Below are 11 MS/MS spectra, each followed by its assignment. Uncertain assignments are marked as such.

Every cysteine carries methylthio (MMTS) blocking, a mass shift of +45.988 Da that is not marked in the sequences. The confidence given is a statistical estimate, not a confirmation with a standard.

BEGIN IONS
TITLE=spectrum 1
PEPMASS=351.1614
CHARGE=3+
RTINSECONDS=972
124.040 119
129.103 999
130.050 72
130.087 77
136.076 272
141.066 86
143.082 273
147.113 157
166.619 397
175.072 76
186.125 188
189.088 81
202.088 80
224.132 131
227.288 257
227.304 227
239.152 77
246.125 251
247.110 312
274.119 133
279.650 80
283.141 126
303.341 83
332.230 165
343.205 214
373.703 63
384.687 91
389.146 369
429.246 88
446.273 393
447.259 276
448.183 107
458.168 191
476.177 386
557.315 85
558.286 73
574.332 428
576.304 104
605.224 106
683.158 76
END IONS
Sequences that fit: unassigned

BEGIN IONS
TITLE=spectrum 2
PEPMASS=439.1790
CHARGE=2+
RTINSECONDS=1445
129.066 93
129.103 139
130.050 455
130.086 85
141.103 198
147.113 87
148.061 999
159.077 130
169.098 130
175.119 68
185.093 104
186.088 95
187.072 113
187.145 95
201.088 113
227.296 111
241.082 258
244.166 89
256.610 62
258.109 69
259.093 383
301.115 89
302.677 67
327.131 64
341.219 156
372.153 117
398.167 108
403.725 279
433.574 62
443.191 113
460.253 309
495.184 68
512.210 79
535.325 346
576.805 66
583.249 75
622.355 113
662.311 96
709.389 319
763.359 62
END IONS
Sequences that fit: {"AGENASAEE": "fairly confident"}
Modified residues: none | Monoisotopic mass: 876.3461 Da | Mass error: -3.0 ppm | Share of listed intensity explained: 38% | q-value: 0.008
Peak identities: 148.061: y1; 129.066: b2; 258.109: b3; 372.153: b4; 443.191: b5; 130.050: y1-H2O; 259.093: y2-H2O; 512.210: b6-H2O; 583.249: b7-H2O; 301.115: int. GEN

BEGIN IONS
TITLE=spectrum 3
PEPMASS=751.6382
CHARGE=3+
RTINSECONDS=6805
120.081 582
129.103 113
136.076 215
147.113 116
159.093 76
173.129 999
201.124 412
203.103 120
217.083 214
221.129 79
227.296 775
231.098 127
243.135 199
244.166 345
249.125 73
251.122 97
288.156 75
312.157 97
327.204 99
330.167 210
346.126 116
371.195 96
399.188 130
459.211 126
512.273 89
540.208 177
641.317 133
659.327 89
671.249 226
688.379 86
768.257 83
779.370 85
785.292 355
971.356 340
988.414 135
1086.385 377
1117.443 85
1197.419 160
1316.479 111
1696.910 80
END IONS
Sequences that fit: unassigned

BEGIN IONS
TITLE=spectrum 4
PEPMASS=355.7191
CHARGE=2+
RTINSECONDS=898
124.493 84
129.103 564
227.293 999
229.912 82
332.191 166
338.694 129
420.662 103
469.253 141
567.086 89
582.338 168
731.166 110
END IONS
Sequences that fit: {"KPPGVGR": "tentative"}
Peak identities: 582.338: y6

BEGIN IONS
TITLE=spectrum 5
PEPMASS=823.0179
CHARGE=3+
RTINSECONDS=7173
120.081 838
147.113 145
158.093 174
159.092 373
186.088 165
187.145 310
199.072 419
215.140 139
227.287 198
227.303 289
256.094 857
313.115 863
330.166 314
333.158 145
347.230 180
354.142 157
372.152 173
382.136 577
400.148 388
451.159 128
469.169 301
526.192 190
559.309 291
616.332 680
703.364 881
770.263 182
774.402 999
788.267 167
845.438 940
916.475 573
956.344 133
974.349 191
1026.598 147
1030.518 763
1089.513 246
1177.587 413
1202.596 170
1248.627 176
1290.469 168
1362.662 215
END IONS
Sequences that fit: unknown

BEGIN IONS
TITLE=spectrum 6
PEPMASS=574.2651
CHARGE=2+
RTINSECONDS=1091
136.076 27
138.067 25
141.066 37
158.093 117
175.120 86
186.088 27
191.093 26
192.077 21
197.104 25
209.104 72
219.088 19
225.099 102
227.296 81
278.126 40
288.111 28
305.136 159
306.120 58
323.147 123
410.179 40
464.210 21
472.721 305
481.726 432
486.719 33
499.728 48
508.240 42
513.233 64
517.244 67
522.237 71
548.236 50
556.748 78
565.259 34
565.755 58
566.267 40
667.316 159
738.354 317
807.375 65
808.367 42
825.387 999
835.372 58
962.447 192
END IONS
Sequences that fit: not identified

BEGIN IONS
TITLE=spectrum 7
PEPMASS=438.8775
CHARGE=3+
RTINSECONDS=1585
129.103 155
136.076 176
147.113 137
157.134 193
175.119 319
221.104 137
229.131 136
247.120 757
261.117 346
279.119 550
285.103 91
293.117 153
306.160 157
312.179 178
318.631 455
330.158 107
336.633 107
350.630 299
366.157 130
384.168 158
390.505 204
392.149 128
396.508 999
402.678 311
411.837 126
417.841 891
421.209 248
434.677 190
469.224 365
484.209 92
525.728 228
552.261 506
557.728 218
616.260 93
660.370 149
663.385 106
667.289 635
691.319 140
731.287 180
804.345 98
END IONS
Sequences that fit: not identified

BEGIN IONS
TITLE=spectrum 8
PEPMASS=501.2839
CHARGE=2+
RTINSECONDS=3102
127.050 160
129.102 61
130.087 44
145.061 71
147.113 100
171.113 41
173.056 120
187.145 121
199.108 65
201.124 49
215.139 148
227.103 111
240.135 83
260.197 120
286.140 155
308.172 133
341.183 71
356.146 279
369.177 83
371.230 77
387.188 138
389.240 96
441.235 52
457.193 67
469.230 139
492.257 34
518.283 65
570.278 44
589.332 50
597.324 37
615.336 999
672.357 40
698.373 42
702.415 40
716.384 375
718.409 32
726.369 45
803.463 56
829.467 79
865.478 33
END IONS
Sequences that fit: unassigned

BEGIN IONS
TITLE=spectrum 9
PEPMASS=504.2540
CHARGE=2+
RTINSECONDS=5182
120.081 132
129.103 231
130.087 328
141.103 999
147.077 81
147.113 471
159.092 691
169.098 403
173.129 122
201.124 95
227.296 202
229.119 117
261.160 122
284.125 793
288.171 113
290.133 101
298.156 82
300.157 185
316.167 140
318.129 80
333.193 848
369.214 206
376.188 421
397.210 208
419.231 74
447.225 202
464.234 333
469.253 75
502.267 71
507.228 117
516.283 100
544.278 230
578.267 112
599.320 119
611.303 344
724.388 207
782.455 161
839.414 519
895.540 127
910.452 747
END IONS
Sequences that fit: unassigned

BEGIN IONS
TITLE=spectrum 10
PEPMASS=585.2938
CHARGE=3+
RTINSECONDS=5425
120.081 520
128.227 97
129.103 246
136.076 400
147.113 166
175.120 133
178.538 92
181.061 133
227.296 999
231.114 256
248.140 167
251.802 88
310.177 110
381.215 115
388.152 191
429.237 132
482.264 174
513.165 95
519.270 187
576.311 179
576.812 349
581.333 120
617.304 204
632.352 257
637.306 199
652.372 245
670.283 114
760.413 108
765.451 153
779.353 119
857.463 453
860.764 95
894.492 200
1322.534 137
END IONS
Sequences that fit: {"SQYQYNLPQISWAR": "fairly confident"}
Modified residues: none | Monoisotopic mass: 1752.8584 Da | Mass error: +0.7 ppm | Share of listed intensity explained: 25% | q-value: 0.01
Peak identities: 175.120: y1; 519.270: y4; 632.352: y5; 760.413: y6; 857.463: y7; 429.237: y7++; 670.283: b5; 136.076: imm(Y)

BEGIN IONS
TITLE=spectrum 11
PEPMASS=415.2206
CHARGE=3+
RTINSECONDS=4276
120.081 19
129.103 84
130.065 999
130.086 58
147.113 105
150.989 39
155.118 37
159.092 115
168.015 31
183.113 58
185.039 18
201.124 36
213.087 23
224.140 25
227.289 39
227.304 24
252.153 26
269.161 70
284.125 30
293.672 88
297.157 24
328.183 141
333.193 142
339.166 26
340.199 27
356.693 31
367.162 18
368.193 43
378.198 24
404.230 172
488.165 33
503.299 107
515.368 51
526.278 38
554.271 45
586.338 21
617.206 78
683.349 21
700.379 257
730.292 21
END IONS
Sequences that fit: unknown

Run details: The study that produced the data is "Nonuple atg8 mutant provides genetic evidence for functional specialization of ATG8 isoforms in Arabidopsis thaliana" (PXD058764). The sample was obtained from Arabidopsis thaliana. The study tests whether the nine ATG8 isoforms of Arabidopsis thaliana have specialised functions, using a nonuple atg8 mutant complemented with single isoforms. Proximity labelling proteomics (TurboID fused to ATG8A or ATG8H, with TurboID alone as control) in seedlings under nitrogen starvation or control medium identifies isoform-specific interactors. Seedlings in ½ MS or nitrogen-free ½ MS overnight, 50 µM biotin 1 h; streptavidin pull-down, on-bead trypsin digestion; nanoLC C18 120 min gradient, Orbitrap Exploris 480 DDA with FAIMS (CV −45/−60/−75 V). Recorded for this sample: strain: Col-0; material: seedlings, 7-day-old; extract: streptavidin pull-down of biotinylated proteins, on-bead trypsin digest. Cleaved with trypsin. For these measurements the instrument was Orbitrap Exploris 480 and fragmentation was done by HCD.